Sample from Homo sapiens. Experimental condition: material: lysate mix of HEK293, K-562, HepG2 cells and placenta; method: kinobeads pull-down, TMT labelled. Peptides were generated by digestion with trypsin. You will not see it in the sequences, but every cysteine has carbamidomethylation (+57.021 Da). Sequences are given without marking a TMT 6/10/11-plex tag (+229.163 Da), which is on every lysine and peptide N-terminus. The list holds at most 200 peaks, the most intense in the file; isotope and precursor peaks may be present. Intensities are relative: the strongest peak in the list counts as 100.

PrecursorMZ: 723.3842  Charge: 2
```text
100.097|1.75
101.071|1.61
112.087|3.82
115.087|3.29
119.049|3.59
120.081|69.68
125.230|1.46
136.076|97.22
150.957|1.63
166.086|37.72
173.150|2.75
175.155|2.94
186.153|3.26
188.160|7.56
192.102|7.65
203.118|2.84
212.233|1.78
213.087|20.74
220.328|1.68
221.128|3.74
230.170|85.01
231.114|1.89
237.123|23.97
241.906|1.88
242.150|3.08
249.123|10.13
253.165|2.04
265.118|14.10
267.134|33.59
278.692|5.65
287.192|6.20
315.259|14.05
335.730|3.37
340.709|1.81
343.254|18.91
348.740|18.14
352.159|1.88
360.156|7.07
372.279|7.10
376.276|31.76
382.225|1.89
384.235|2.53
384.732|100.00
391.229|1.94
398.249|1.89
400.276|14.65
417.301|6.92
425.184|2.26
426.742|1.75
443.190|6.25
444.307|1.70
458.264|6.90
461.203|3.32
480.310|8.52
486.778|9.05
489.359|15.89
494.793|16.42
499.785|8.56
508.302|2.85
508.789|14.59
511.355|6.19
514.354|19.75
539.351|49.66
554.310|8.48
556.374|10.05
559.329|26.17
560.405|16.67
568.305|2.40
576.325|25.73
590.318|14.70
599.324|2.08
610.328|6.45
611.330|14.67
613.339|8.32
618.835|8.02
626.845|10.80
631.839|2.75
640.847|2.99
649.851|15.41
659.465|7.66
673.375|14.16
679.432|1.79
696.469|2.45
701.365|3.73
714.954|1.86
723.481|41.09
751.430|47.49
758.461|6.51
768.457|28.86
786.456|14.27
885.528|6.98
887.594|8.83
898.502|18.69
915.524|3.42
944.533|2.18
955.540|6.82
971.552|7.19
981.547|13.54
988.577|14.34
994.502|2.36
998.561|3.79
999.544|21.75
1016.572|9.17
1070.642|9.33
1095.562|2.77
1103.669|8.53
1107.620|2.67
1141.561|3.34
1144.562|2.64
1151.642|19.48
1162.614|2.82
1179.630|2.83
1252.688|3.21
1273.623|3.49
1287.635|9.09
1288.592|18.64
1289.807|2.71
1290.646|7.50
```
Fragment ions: 166.086: y1; 267.134: y2; 287.192: b1; 400.276: b2; 556.374: b3; 768.457: b5; 384.732: b5++; 915.524: b6; 458.264: b6++; 1016.572: b7; 508.789: b7++; 1179.630: b8; 590.318: b8++; 640.847: b9++; 249.123: y2-H2O; 1141.561: y9-H2O; 539.351: b3-NH3; 751.430: b5-NH3; 898.502: b6-NH3; 998.561: b7-H2O; 999.544: b7-NH3; 499.785: b7-H2O++; 1162.614: b8-NH3; 631.839: b9-H2O++; 372.279: a2; 988.577: a7; 1151.642: a8; 213.087: int. PD; 237.123: int. TY-CO; 265.118: int. TY; 360.156: int. PDF; 461.203: int. PDFT; 112.087: imm(R-NH3); 120.081: imm(F); 136.076: imm(Y); 230.170: cleaved tag
Best candidate: GLRPDFTYTF
Estimated probability: 0.99
Close rivals: none found
Modified residues: only the fixed ones
Molecular formula: C66[13C]4H101N14[15N]O18
Theoretical neutral mass: 1444.7554 Da
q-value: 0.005
Species: Homo sapiens
Specificity: one end was not made by the enzyme
Residues the ladder does not order: P4-D5